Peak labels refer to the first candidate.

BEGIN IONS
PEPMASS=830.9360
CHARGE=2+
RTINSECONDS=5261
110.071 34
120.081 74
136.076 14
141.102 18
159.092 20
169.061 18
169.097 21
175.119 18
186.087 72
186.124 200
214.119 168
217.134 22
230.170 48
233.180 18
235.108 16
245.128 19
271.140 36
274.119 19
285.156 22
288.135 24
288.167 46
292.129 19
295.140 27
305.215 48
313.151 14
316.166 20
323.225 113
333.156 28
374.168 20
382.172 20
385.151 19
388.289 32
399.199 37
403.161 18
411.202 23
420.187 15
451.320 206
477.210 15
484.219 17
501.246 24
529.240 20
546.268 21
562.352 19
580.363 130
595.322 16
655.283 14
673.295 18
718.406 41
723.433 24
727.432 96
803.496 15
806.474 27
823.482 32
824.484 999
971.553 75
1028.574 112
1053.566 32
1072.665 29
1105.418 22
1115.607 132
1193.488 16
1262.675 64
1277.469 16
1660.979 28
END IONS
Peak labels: Imm-F at 120.081; int GQ at 186.087; a2+ at 186.124; b2+ at 214.119; int FP-CO at 217.134; int FS at 235.108; int FP at 245.128; b3+ at 271.140; int FSG-H2O at 274.119; int VGQ at 285.156; int FSG at 292.129; tag ion at 305.215; int GQF at 333.156; b4-NH3+ at 382.172; b4+ at 399.199; int GQFS at 420.187; y1+ at 451.320; b5-NH3+ at 529.240; b5+ at 546.268; y2-H2O+ at 562.352; y2+ at 580.363; b7-NH3+ at 673.295; y3+ at 727.432; y4-H2O+ at 806.474; y4+ at 824.484; y5+ at 971.553; y6+ at 1028.574; y7+ at 1115.607; y8+ at 1262.675
Likeliest peptide: NVGQFSGFPFEK(tmtpro) [99%]
Mods: a TMTpro tag on K12; Precursor error: -0.4 ppm; Bonds covered: 10 of 11; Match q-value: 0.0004; Organism: Rattus norvegicus; Observed mass: 1659.857 Da; Order taken from the database: N1-V2

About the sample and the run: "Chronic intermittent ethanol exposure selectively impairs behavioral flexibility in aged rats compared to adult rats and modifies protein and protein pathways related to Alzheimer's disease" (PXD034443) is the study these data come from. The specimen is from Rattus norvegicus. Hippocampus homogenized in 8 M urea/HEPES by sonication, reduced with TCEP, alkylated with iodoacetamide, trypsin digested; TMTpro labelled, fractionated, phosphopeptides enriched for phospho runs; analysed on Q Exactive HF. Experimental condition: material: hippocampus; time: young adult (8 weeks old at start); tmt mix: ethanol gavage and water gavage rats; fraction: 4. Digest: trypsin. Instrument used: Q Exactive HF.